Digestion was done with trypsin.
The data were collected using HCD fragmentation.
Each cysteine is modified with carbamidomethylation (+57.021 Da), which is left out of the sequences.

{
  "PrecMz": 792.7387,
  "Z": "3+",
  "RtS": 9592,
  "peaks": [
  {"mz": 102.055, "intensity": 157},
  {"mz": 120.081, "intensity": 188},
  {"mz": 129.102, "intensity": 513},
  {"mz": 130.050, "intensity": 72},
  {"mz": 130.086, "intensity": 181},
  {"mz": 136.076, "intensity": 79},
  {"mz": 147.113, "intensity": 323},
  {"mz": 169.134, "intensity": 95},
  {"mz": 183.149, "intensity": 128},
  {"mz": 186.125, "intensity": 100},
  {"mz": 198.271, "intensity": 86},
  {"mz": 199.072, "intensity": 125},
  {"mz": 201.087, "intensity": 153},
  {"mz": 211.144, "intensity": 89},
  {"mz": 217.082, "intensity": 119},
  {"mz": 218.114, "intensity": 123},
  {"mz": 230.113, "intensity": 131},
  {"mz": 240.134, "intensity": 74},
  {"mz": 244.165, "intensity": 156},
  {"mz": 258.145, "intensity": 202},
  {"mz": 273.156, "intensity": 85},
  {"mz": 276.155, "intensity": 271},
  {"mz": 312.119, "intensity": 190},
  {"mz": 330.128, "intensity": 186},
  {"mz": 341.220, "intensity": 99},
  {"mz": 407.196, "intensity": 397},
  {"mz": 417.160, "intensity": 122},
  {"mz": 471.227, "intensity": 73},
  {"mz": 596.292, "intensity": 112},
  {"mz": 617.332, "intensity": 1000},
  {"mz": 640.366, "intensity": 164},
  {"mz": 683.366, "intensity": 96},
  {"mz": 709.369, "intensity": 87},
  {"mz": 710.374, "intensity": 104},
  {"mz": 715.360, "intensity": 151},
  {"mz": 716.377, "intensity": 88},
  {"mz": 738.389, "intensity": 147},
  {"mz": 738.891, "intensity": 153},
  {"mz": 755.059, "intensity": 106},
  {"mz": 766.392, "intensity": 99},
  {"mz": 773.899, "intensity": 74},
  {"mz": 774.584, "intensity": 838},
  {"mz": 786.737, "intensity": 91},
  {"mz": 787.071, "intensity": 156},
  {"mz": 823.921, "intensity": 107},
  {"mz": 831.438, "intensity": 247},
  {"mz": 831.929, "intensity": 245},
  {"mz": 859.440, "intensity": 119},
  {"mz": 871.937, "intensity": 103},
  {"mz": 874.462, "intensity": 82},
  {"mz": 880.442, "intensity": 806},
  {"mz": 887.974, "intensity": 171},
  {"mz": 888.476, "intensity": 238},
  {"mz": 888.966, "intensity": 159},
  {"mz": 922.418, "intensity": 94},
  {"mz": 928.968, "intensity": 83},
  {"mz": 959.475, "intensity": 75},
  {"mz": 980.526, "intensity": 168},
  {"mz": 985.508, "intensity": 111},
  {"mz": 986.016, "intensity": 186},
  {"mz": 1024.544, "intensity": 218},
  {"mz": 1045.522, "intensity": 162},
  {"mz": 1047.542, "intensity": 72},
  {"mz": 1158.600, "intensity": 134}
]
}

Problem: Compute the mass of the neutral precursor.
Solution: The neutral mass is 2375.194 Da, from (m/z − 1.00728) × 3.

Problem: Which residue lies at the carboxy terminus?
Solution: Lysine (K).

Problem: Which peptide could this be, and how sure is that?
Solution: (ac)-ASESGKLWGGRFVGAVDPIMEK - 0.99

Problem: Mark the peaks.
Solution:
147.113,y1
276.155,y2
407.196,y3
617.332,y5
831.438,y7
959.475,y9
738.389,y14++
887.974,y16++
980.526,y18++
755.059,y21+++
201.087,b2
330.128,b3
417.160,b4
715.360,b7
709.369,b13++
880.442,b17++
928.968,b18++
985.508,b19++
129.102,y1-H2O
130.086,y1-NH3
258.145,y2-H2O
312.119,b3-H2O
471.227,b9-NH3++
871.937,b17-NH3++
786.737,prec-H2O+++
787.071,prec-NH3+++
183.149,internal PI-CO
186.125,internal GK
199.072,internal SE-H2O
211.144,internal PI
217.082,internal SE
273.156,internal SGK
102.055,Imm-E
120.081,Imm-F
738.891,y14++ isotope
888.476,y16++ isotope
986.016,b19++ isotope